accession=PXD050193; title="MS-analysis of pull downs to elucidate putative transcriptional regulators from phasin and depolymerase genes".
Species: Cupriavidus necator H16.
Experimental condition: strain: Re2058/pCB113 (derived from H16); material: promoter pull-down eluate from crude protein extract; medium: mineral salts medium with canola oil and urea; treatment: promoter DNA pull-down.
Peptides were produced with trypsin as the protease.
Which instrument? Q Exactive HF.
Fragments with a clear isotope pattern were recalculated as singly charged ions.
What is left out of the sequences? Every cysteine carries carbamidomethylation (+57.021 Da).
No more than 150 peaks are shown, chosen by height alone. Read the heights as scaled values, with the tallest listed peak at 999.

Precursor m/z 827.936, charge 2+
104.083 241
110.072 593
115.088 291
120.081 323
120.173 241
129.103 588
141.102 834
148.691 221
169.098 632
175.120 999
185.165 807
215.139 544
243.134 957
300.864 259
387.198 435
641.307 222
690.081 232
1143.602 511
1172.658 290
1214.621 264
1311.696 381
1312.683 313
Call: IETPAGGSVTLELPDR, probable, 90%
Calculated monoisotopic mass: 1653.8574 Da
Share of listed intensity explained: 52%
Bonds covered: 5 of 15
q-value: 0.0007
Measured neutral mass: 1653.857 Da
Explained peaks: y1 (175.120), b2 (243.134), int PA-CO (141.102), int PA (169.098), a2 (215.139), y11 (1143.602), y3 (387.198), y13 (1311.696)